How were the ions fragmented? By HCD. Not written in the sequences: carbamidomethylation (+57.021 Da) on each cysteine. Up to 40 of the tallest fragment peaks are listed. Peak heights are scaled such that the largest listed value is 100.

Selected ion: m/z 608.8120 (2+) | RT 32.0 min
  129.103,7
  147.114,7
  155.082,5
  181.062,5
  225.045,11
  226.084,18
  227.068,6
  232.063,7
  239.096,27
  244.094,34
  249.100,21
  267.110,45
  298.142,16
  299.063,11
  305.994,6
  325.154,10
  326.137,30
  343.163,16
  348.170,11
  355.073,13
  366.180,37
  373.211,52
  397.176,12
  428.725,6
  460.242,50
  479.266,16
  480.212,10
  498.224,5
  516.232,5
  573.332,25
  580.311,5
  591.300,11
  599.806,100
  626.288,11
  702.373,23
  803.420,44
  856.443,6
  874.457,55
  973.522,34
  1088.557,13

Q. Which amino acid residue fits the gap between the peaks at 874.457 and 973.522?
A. Delta = 99.065; match: valine (V) (residue mass 99.068).

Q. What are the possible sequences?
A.
* QDVATEISPEK: high, 99%

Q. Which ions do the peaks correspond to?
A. parent-H2O 2+ = 599.806; y8 = 874.457; y3 = 373.211; y4 = 460.242; y7 = 803.420; y9 = 973.522; b2 = 244.094; b3-NH3 = 326.137; y5 = 573.332; y6 = 702.373; b2-H2O = 226.084; b3 = 343.163; y10 = 1088.557; b4-NH3 = 397.176; b6-H2O = 626.288; b3-H2O = 325.154; y1 = 147.114; y1-H2O = 129.103; b2-NH3 = 227.068; y8-H2O 2+ = 428.725; y8-H2O = 856.443; b5-NH3 = 498.224

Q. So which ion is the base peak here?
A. The peak at m/z 599.806 is assigned to parent-H2O 2+, which represents the whole peptide after loss of water.